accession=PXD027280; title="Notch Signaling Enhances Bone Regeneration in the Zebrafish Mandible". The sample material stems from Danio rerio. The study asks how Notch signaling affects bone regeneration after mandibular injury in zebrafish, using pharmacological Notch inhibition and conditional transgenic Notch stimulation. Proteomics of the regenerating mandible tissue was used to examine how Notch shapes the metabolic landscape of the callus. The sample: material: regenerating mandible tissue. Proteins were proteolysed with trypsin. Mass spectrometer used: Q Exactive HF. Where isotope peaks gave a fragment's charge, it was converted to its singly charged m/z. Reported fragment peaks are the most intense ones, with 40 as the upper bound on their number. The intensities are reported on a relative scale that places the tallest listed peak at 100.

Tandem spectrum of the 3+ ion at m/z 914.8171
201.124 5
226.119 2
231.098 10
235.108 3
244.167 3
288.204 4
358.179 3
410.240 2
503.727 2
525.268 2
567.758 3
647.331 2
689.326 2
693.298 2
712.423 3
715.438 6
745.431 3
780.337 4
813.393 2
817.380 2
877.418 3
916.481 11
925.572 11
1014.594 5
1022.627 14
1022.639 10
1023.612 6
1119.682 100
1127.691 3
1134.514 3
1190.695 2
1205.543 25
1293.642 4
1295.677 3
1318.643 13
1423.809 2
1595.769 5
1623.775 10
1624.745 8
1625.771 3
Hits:
  DREEFSLEQALYAAPPPLPTTVGLK: 90%
PTMs: none
Chemical formula: C125H196N30O39
Theoretical neutral mass: 2741.4276 Da
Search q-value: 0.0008
From protein: Zgc:92380 (zgc:92380, E7FAL7)
Protein positions: 373-397
Taxon: Danio rerio
Measured neutral mass: 2741.429 Da
Peak assignments: 201.124 -> internal SL, 235.108 -> internal FS, 503.727 -> b(8)²⁺, 567.758 -> b(9)²⁺, 715.438 -> y(7), 877.418 -> b(7), 925.572 -> y(9), 1022.627 -> y(10), 1119.682 -> y(11), 1134.514 -> b(9), 1190.695 -> y(12), 1205.543 -> b(10), 1318.643 -> b(11), 1595.769 -> a(14), 1623.775 -> b(14)